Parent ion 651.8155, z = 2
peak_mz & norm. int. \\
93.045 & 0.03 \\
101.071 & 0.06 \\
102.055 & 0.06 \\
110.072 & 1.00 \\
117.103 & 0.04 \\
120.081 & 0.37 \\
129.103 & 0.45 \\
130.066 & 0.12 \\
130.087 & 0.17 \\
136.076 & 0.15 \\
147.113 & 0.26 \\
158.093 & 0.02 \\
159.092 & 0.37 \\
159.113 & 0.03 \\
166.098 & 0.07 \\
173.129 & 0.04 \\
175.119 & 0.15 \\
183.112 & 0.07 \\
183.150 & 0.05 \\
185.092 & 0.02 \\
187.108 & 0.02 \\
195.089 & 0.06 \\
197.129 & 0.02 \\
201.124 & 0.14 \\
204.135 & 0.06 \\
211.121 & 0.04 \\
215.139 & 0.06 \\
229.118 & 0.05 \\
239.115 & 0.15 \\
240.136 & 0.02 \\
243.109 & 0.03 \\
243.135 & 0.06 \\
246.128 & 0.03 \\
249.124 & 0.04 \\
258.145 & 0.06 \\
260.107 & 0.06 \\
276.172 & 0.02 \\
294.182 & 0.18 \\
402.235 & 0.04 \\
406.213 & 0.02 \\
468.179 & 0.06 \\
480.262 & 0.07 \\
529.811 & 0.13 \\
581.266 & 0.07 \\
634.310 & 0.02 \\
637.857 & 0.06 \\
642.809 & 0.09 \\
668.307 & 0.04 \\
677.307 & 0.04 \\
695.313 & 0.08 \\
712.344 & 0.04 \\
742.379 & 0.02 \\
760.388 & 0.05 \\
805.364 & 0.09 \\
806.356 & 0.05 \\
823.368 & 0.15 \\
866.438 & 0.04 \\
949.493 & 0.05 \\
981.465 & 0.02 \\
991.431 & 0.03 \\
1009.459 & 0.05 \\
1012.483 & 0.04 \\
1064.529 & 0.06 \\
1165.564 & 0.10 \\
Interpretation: HTDNLNQWFK
Confidence in the match: very high
PTMs: none
Theoretical neutral mass: 1301.6153 Da
Cleavages seen: 9 of 9
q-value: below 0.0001
From protein: Ras GTPase-activating-like protein IQGAP1 (DPMN_106592, A0A9D4K591)
Residues: 230-239
Neutral mass: 1301.616 Da
Fragment matches: 101.07 Imm-Q, 110.07 Imm-H, 120.08 Imm-F, 129.10 y1-H2O+, 130.09 y1-NH3+, 147.11 y1+, 159.09 Imm-W, 211.12 a2+, 239.12 b2+, 243.11 internal NQ, 276.17 y2-H2O+, 294.18 y2+, 468.18 b4+, 480.26 y3+, 581.27 b5+, 642.81 precursor-H2O++, 677.31 b6-H2O+, 695.31 b6+, 805.36 b7-H2O+, 823.37 b7+, 949.49 y7+, 991.43 b8-H2O+, 1009.46 b8+, 1064.53 y8+, 1165.56 y9+

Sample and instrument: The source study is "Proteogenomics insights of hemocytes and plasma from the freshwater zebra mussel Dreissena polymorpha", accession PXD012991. Source organism: Dreissena polymorpha. Proteogenomic study of zebra mussel hemolymph combining RNA-seq-derived protein databases with shotgun proteomics to discover immune proteins in hemocytes and plasma. Four hemolymph-derived protein samples were analysed. Proteins run briefly into SDS-PAGE, excised as a single band, trypsin digested; peptides analysed by LC-MS/MS on a Q Exactive HF. Protease for the digest: trypsin.